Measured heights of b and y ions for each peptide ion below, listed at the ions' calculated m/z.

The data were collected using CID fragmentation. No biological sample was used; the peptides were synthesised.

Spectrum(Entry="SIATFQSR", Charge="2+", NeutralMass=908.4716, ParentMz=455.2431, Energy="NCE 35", ms2={201.123: (29.0, "b2"), 262.151: (4.0, "y2"), 272.160: (8.0, "b3"), 355.185: (10.0, "y6++"), 373.208: (8.0, "b4"), 390.210: (8.0, "y3"), 520.277: (2.0, "b5"), 537.278: (17.0, "y4"), 638.326: (22.0, "y5"), 648.335: (3.0, "b6"), 709.363: (100.0, "y6")})

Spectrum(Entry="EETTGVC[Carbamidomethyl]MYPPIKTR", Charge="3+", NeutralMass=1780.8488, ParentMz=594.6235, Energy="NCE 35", ms2={356.229: (46.5, "y6++"), 437.761: (11.6, "y7++"), 503.281: (9.3, "y8++"), 583.296: (100.0, "y9++"), 661.341: (100.0, "y11++"), 711.865: (34.9, "y12++"), 762.389: (32.6, "y13++")})

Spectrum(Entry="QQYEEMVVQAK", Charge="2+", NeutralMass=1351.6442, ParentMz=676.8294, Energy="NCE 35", ms2={218.150: (10.0, "y2"), 257.124: (6.0, "b2"), 346.208: (41.0, "y3"), 402.718: (20.0, "y7++"), 420.188: (3.0, "b3"), 445.277: (100.0, "y4"), 467.239: (2.0, "y8++"), 544.345: (56.0, "y5"), 549.230: (26.0, "b4"), 612.800: (3.0, "y10++"), 804.428: (58.0, "y7"), 809.313: (2.0, "b6"), 908.382: (8.0, "b7"), 933.471: (31.0, "y8"), 1007.450: (5.0, "b8"), 1096.534: (31.0, "y9"), 1135.509: (3.0, "b9"), 1206.546: (2.0, "b10")})

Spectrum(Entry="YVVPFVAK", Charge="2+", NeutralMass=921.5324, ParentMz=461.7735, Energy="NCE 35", ms2={263.139: (55.0, "b2"), 317.218: (4.0, "y3"), 330.708: (3.0, "y6++"), 362.207: (17.0, "b3"), 561.340: (49.0, "y5"), 660.408: (100.0, "y6"), 705.397: (1.0, "b6"), 759.476: (3.0, "y7")})

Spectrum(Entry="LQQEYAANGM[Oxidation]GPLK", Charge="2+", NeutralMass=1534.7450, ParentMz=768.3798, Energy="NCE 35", ms2={242.150: (11.0, "b2"), 357.250: (4.0, "y3"), 370.208: (10.0, "b3"), 414.271: (28.0, "y4"), 499.251: (20.0, "b4"), 519.258: (3.0, "y10++"), 561.307: (11.0, "y5"), 618.328: (53.0, "y6"), 647.808: (62.0, "y12++"), 662.314: (33.0, "b5"), 711.838: (10.0, "y13++"), 732.371: (77.0, "y7"), 733.352: (55.0, "b6"), 803.408: (99.0, "y8"), 804.389: (50.0, "b7"), 874.445: (100.0, "y9"), 918.432: (18.0, "b8"), 975.453: (5.0, "b9"), 1037.508: (75.0, "y10"), 1122.488: (19.0, "b10"), 1166.551: (46.0, "y11"), 1179.510: (6.0, "b11"), 1276.563: (3.0, "b12"), 1294.610: (71.0, "y12"), 1389.647: (30.0, "b13")})

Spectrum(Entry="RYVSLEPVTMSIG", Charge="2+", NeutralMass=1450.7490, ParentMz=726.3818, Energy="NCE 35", ms2={276.155: (5.0, "y3"), 407.196: (10.0, "y4"), 419.240: (15.0, "b3"), 508.244: (15.0, "y5"), 523.287: (10.0, "b9++"), 588.808: (25.0, "b10++"), 607.312: (5.0, "y6"), 619.356: (30.0, "b5"), 632.324: (95.0, "b11++"), 688.866: (95.0, "b12++"), 704.365: (100.0, "y7"), 748.399: (80.0, "b6"), 833.407: (15.0, "y8"), 944.520: (35.0, "b8"), 946.491: (10.0, "y9"), 1033.523: (10.0, "y10"), 1045.568: (20.0, "b9"), 1176.608: (30.0, "b10"), 1263.640: (15.0, "b11")})

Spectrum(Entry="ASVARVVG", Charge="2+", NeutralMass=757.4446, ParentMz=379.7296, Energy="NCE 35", ms2={159.076: (9.0, "b2"), 175.108: (6.0, "y2"), 215.642: (2.0, "y4++"), 243.145: (2.0, "b5++"), 258.145: (4.0, "b3"), 274.176: (1.0, "y3"), 292.679: (6.0, "b6++"), 300.695: (30.0, "y6++"), 329.182: (17.0, "b4"), 342.214: (100.0, "b7++"), 344.211: (5.0, "y7++"), 430.277: (9.0, "y4"), 485.283: (5.0, "b5"), 501.314: (35.0, "y5"), 584.352: (21.0, "b6"), 600.383: (27.0, "y6"), 683.420: (3.0, "b7"), 687.415: (2.0, "y7")})